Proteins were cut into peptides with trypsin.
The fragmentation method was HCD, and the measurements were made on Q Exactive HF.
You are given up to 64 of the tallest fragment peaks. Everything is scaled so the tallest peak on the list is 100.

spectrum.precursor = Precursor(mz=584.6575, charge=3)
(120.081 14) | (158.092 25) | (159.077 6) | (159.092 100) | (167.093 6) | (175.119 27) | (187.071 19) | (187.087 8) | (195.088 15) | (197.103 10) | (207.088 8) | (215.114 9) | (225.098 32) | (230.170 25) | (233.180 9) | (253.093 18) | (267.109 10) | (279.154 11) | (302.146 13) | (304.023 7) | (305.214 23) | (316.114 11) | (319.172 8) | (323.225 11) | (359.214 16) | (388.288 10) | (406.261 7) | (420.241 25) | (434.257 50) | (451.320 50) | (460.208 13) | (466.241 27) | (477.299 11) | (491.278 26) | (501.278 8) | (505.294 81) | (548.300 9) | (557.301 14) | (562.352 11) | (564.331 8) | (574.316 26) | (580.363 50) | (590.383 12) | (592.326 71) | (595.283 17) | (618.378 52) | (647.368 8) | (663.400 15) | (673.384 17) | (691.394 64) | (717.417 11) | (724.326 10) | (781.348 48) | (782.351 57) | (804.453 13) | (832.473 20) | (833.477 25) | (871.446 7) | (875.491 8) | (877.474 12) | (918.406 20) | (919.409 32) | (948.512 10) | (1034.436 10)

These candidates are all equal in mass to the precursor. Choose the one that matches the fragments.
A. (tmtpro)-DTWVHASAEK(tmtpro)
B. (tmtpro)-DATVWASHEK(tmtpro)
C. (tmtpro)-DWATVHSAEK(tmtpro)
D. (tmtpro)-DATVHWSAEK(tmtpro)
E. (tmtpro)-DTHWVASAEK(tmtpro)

Answer: B
In terms of matched b and y ions, the counts are 3 for A, 12 for B, 5 for C, 6 for D and 3 for E.

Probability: 99%
Fragment annotation: 159.092 (imm(W)), 592.326 (b(3)), 691.394 (b(4)), 451.320 (y(1)), 580.363 (y(2)), 574.316 (b(3)-H2O), 491.278 (b(2)), 420.241 (b(1)), 305.214 (intact tag), 673.384 (b(4)-H2O), 359.214 (y(3)²⁺), 663.400 (a(4)), 804.453 (y(4)), 877.474 (b(5)), 717.417 (y(3)), 562.352 (y(2)-H2O), 948.512 (b(6)), 875.491 (y(5)), 564.331 (a(3))
Probable second peptide in the scan: (tmtpro)-EALVDHGEEFSGR, 3+, precursor 583.96. Ions: 175.119 (y(1)), 319.172 (y(3)), 466.241 (y(4)), 505.294 (b(2)), 595.283 (y(5)), 618.378 (b(3)), 724.326 (y(6)), 781.348 (y(7)), 832.473 (b(5)), 918.406 (y(8))